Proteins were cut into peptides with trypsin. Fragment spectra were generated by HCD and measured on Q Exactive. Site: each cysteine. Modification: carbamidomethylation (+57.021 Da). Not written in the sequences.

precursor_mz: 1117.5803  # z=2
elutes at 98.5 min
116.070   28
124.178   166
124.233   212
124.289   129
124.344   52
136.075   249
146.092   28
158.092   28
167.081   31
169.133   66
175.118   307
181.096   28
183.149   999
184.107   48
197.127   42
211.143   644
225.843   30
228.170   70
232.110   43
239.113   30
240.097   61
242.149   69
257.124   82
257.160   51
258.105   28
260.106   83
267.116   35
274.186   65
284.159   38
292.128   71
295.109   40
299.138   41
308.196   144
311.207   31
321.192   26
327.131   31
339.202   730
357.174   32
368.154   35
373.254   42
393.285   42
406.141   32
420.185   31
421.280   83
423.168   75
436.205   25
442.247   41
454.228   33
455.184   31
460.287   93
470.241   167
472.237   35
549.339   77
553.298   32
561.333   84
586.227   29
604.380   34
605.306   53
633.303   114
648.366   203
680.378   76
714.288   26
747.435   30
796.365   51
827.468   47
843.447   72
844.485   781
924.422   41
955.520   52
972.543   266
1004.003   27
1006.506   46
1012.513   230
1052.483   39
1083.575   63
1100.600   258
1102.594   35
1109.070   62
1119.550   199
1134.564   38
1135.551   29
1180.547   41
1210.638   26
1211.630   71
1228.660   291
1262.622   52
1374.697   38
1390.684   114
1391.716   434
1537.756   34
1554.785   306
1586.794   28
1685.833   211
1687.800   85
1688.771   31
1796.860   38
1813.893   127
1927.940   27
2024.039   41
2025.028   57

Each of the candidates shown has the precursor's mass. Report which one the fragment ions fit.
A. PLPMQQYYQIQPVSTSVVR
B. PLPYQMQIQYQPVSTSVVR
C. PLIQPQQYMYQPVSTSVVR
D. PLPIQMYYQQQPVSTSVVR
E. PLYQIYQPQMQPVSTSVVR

D; PLPIQMYYQQQPVSTSVVR. Looking at matched b and y ions, we get 16 for A, 16 for B, 17 for C, 28 for D and 15 for E.

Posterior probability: 99%
What each peak is: 136.075 is immonium Y, 158.092 is y1-NH3, 169.133 is internal PV-CO, 175.118 is y1, 183.149 is a2, 197.127 is internal PV, 211.143 is b2, 232.110 is internal QM-CO, 242.149 is internal IQ, 257.124 is internal QQ, 257.160 is y2-NH3, 260.106 is internal QM, 267.116 is internal MY-CO, 274.186 is y2, 284.159 is internal PVS, 292.128 is internal YQ, 295.109 is internal MY, 299.138 is internal YY-CO, 308.196 is b3, 327.131 is internal YY, 339.202 is internal PIQ, 373.254 is y3, 393.285 is a4, 420.185 is internal YQQ, 421.280 is b4, 423.168 is internal QMY, 460.287 is y4, 470.241 is internal PIQM, 472.237 is internal PVSTS, 549.339 is b5, 561.333 is y5, 586.227 is internal QMYY, 633.303 is internal PIQMY, 648.366 is y6, 680.378 is b6, 747.435 is y7, 796.365 is internal PIQMYY, 827.468 is y8-NH3, 843.447 is b7, 844.485 is y8, 955.520 is y9-NH3, 972.543 is y9, 1004.003 is y17-NH3(2+), 1006.506 is b8, 1012.513 is y17(2+), 1083.575 is y10-NH3, 1100.600 is y10, 1109.070 is precursor-NH3(2+), 1134.564 is b9, 1211.630 is y11-NH3, 1228.660 is y11, 1262.622 is b10, 1374.697 is y12-NH3, 1390.684 is b11, 1391.716 is y12, 1537.756 is y13-NH3, 1554.785 is y13, 1586.794 is b13, 1685.833 is y14, 1796.860 is y15-NH3, 1813.893 is y15, 2024.039 is y17, 2025.028 is y17 isotope